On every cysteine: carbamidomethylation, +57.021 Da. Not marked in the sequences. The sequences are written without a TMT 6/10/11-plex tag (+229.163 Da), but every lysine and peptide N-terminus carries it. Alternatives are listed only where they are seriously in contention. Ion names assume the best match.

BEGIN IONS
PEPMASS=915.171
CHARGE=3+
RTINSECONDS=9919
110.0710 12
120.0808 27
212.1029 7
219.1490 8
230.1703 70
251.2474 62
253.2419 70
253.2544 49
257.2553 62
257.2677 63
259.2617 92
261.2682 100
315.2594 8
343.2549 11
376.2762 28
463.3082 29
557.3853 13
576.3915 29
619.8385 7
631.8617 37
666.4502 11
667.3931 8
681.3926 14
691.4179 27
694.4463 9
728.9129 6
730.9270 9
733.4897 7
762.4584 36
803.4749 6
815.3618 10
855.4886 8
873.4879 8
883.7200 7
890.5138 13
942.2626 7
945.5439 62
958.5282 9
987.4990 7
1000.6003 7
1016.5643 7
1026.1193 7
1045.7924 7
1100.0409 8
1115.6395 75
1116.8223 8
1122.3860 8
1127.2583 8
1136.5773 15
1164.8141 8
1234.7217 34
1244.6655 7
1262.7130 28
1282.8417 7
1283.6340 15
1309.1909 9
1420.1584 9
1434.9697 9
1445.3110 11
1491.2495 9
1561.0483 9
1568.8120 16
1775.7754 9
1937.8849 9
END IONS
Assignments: 120.08 immonium F | 230.17 tag ion | 376.28 y1 | 463.31 y2 | 576.39 y3 | 631.86 b7 2+ | 681.39 b8 2+ | 691.42 y4 | 730.93 b9 2+ | 762.46 y5 | 873.49 y6-NH3 | 890.51 y6 | 945.54 b4 | 1115.64 b6 | 1136.58 y8 | 1234.72 a7 | 1262.71 b7 | 1283.63 y9
Candidate peptides:
#1 EKNDLGFVVFDMQADLSK, very strong, 99%
Modified residues: only the fixed ones; Bond coverage: 12 of 17; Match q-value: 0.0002; Protein's organism: Mytilus galloprovincialis; Order not shown by the fragments: E1-D4, L5-G6, D11-M12

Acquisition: The sample under study is from Mytilus galloprovincialis. The sample: material: oocytes; multiplexed conditions: seawater control, DMSO 1.5 M, ethylene glycol 1.5 M, each cryoprotectant with flash freezing or monitored slow freezing; fraction: 6. Proteins were subjected to digestion with trypsin. Acquisition was done on LTQ Orbitrap Elite.